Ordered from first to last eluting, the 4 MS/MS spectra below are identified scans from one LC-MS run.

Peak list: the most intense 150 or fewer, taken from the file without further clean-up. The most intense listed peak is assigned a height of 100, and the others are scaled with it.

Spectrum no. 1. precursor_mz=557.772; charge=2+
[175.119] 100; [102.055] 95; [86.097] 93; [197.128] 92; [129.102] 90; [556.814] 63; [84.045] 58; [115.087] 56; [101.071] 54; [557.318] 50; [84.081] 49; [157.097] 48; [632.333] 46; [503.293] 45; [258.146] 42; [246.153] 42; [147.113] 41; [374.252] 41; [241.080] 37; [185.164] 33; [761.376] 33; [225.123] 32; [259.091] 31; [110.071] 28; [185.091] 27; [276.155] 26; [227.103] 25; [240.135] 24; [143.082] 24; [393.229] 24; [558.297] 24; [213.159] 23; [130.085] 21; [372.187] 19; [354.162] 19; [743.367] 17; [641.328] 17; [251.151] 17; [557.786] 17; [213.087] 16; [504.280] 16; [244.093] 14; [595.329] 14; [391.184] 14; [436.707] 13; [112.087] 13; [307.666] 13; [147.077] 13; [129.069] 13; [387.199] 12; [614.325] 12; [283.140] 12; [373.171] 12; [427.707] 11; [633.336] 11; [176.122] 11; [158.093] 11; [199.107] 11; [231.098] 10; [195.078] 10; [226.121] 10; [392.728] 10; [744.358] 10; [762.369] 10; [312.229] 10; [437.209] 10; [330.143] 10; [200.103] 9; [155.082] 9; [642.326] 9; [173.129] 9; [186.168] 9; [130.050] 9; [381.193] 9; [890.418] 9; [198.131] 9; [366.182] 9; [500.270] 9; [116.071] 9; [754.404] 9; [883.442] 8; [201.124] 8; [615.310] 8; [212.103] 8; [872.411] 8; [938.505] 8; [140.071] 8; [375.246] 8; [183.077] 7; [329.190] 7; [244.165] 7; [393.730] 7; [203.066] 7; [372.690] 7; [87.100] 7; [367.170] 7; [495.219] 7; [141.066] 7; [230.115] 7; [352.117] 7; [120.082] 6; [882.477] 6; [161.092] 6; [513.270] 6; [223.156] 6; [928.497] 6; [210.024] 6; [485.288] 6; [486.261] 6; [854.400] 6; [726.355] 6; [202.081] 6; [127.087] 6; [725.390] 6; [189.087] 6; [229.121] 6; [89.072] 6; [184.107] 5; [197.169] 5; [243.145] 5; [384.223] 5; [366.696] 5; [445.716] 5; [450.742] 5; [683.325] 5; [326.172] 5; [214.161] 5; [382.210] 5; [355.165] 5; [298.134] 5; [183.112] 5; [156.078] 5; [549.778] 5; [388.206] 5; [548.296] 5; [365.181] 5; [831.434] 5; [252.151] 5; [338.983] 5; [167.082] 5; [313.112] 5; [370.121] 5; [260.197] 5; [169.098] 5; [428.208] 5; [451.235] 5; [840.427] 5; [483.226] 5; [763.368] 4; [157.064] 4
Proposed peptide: (pyro)-QLEEEEKAR (confidence 99%)
Modified residues: cyclisation to pyroglutamate on the N-terminus; Elemental formula: C46H75N13O19; Cleavages seen: 7 of 8; Source protein: Regulator of G-protein signaling 9 (Rgs9, O54828); Position in protein: 448-456; Measured neutral mass: 1113.529 Da; Residues whose order the peaks leave open: Q1-L2
Interpreted peaks:
84.045	a1
84.081	imm(K-17)
86.097	imm(L/I)
87.100	imm(L/I) isotope
101.071	imm(Q)
102.055	imm(E)
112.087	imm(R-17)
158.093	y1-17
175.119	y1
176.122	y1 isotope
197.128	a2
198.131	a2 isotope
225.123	b2
243.145	y4-18^2+
246.153	y2
252.151	y4^2+
307.666	y5-18^2+
326.172	a3
354.162	b3
355.165	b3 isotope
372.187	y6-18^2+
372.690	y6-18^2+ isotope
374.252	y3
381.193	y6^2+
436.707	y7-18^2+
437.209	y7-18^2+ isotope
445.716	y7^2+
485.288	y4-18
486.261	y4-17
503.293	y4
614.325	y5-18
615.310	y5-17
632.333	y5
633.336	y5 isotope
743.367	y6-18
744.358	y6-17
761.376	y6
872.411	y7-18
890.418	y7

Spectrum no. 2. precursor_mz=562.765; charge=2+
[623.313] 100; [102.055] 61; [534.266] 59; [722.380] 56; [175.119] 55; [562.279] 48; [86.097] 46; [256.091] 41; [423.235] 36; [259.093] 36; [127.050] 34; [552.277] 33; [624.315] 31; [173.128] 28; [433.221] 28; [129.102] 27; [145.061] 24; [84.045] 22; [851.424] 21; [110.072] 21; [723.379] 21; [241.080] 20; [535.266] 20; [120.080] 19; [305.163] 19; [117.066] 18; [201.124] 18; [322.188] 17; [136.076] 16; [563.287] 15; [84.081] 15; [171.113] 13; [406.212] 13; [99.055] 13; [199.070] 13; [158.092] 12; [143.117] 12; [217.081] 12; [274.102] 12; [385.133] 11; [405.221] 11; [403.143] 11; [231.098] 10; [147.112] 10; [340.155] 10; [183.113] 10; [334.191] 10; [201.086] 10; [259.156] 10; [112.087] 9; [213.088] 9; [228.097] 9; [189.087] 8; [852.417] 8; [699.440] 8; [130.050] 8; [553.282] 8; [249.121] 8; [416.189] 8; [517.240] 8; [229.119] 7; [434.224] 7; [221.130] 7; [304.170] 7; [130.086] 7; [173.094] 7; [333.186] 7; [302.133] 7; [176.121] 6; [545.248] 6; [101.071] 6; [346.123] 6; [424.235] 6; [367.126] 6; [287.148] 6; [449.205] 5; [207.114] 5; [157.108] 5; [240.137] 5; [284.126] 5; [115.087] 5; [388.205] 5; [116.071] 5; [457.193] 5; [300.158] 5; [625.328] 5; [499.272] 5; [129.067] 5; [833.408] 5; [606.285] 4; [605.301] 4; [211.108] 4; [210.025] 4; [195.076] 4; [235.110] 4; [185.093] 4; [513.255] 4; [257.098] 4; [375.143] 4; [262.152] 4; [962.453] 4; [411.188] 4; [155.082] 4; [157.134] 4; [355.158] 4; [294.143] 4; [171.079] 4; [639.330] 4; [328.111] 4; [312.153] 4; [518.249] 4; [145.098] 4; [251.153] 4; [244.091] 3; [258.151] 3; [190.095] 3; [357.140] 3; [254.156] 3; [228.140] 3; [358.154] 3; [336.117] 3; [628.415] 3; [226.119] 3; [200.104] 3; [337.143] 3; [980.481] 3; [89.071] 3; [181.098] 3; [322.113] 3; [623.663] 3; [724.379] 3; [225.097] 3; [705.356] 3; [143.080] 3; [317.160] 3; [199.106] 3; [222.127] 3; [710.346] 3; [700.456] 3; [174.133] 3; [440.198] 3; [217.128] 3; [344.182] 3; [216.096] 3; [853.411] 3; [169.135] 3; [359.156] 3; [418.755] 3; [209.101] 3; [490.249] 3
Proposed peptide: GSEEVAETFR (confidence 99%)
Modified residues: none; Elemental formula: C47H73N13O19; Cleavages seen: 8 of 9; Source protein: Branched-chain-amino-acid aminotransferase, cytosolic (Bcat1, P24288); Position in protein: 17-26; Measured neutral mass: 1123.515 Da; Residues whose order the peaks leave open: G1-S2
Interpreted peaks:
84.045	imm(E-18)
102.055	imm(E)
112.087	imm(R-17)
117.066	a2
120.080	imm(F)
127.050	b2-18
143.117	internal VA-28
145.061	b2
157.108	y1-18
158.092	y1-17
171.113	internal VA
173.094	internal AE-28
175.119	y1
176.121	y1 isotope
189.087	internal SE-28
199.070	internal SE-18
201.086	internal AE
201.124	internal EV-28
211.108	internal EV-18
213.088	internal ET-18
217.081	internal SE
221.130	internal TF-28
229.119	internal EV
231.098	internal ET
241.080	internal EE-18
249.121	internal TF
256.091	b3-18
259.093	internal EE
274.102	b3
284.126	internal AET-18
302.133	internal AET
305.163	y2-17
322.188	y2
328.111	internal SEE-18
346.123	internal SEE
385.133	b4-18
403.143	b4
405.221	y3-18
406.212	y3-17
423.235	y3
424.235	y3 isotope
449.205	internal AETF
534.266	y4-18
535.266	y4-18 isotope
552.277	y4
553.282	y4 isotope
605.301	y5-18
606.285	y5-17
623.313	y5
624.315	y5 isotope
705.356	y6-17
722.380	y6
723.379	y6 isotope
724.379	y6 2nd isotope
833.408	y7-18
851.424	y7
962.453	y8-18

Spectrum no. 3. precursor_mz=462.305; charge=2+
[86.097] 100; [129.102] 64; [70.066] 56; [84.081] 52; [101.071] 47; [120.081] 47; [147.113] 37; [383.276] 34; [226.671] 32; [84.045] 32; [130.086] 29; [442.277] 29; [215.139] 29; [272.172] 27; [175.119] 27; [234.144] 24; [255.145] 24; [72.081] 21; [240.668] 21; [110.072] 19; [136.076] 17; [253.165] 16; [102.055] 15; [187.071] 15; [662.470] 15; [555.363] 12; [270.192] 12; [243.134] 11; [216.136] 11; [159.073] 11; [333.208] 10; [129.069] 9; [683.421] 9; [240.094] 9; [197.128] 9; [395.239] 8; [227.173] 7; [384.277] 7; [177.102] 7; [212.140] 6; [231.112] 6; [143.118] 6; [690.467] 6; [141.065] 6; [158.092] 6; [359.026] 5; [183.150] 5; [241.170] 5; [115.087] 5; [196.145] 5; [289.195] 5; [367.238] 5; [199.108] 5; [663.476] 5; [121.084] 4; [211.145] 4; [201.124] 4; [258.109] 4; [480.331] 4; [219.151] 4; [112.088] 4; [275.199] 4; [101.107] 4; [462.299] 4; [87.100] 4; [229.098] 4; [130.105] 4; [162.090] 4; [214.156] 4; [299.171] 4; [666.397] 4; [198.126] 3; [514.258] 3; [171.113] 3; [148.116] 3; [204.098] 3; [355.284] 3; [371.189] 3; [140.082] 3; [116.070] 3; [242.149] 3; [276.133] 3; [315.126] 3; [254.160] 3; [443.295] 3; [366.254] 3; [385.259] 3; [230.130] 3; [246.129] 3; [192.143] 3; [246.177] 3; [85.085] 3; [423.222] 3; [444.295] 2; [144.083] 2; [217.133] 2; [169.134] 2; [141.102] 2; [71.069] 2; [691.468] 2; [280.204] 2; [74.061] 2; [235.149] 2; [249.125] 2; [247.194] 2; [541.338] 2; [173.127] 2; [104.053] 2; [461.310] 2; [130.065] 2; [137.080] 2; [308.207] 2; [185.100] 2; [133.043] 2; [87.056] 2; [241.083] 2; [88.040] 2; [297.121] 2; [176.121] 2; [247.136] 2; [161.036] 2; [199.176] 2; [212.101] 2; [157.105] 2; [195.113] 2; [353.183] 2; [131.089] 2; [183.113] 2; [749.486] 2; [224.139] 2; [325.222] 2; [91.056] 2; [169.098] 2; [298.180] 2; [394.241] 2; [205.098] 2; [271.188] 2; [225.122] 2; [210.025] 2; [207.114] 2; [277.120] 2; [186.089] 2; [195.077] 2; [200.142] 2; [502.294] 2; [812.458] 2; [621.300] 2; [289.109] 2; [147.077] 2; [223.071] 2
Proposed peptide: LRLPPLSK (confidence 99%)
Modified residues: none; Elemental formula: C43H78N12O10; Cleavages seen: 6 of 7; Source protein: Rhodopsin kinase GRK1 (Grk1, Q9WVL4); Position in protein: 39-46; Measured neutral mass: 922.595 Da; Residues whose order the peaks leave open: L1-R2
Interpreted peaks:
70.066	imm(P)
71.069	imm(P) isotope
84.081	imm(K-17)
85.085	imm(K-17) isotope
86.097	imm(L/I)
87.100	imm(L/I) isotope
101.107	imm(K)
112.088	imm(R-17)
129.102	y1-18
130.086	y1-17
130.105	y1-18 isotope
131.089	y1-17 isotope
147.113	y1
148.116	y1 isotope
216.136	y2-18
234.144	y2
235.149	y2 isotope
240.668	b4^2+
241.170	b4^2+ isotope
253.165	b2-17
270.192	b2
289.195	b5^2+
355.284	a3
366.254	b3-17
383.276	b3
384.277	b3 isotope
480.331	b4
541.338	y5
662.470	a6
663.476	a6 isotope
690.467	b6
691.468	b6 isotope
Probable second peptide in the scan: LEQLGIPR, 2+, precursor 463.28. Ions: y1 175.119, b2 243.134, y2 272.172, y4 442.277, y5 555.363, y6 683.421, y7 812.458

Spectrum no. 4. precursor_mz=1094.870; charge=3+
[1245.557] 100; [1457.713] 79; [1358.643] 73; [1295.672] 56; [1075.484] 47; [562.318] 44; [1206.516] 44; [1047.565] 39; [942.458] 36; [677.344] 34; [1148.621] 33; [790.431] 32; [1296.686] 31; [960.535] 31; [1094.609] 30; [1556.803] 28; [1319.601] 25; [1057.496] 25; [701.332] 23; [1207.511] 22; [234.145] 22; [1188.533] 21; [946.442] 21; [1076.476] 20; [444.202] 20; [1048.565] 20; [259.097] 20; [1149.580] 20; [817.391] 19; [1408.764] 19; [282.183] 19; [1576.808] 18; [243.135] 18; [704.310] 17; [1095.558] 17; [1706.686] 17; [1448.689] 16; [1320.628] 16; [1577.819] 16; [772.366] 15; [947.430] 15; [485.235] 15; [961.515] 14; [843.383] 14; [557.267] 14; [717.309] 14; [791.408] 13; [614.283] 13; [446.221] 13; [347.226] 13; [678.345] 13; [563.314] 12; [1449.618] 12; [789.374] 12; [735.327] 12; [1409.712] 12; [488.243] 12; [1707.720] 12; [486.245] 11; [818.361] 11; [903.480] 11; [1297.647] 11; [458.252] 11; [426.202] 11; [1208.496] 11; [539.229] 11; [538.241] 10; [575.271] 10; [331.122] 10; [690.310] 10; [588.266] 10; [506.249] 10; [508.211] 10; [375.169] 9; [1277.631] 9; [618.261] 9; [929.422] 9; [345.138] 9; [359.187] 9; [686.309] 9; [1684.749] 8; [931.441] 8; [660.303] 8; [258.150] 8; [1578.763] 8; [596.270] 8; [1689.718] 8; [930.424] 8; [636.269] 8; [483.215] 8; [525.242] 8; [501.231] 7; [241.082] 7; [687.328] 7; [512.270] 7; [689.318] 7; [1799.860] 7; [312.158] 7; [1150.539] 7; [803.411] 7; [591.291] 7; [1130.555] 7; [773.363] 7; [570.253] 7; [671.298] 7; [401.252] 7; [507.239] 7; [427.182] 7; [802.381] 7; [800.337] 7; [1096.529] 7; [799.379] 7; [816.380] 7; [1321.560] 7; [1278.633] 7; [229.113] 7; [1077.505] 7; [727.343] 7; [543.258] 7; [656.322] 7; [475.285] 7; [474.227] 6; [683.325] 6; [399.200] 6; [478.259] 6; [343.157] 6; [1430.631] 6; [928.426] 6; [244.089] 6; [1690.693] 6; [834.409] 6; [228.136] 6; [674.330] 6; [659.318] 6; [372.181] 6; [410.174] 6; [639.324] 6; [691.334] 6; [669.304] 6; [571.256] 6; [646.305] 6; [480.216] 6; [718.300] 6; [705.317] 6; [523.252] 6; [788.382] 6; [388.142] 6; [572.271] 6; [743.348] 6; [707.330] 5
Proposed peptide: KTTDEELEEMLESGNPAIFTSGIIDSQISK (confidence 99%)
Modified residues: none; Elemental formula: C140H228N34O54S; Cleavages seen: 19 of 29; Source protein: Syntaxin-3 (Stx3, Q64704); Position in protein: 159-188; Measured neutral mass: 3281.588 Da; Residues whose order the peaks leave open: K1-D4, E12-A17, G22-I23, S29-K30
Interpreted peaks:
234.145	y2
331.122	internal DSQ
347.226	y3
388.142	internal ESGN
446.221	b4
475.285	y4
538.241	b9^2+
562.318	y5
575.271	b5
660.303	b11^2+
677.344	y6
678.345	y6 isotope
704.310	b6
705.317	b6 isotope
790.431	y7
799.379	b7-18
817.391	b7
928.426	b8-18
946.442	b8
960.535	y9
1047.565	y10
1048.565	y10 isotope
1075.484	b9
1148.621	y11
1206.516	b10
1207.511	b10 isotope
1295.672	y12
1296.686	y12 isotope
1319.601	b11
1408.764	y13
1430.631	b12-18
1689.718	b15-17

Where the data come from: Sample origin: Mus musculus. Sample conditions: strain: C57BL/6J; material: retina; extract: global proteome (no glycan enrichment). The sample was digested using trypsin. Tandem mass spectra were obtained on LTQ Orbitrap Velos by means of HCD fragmentation.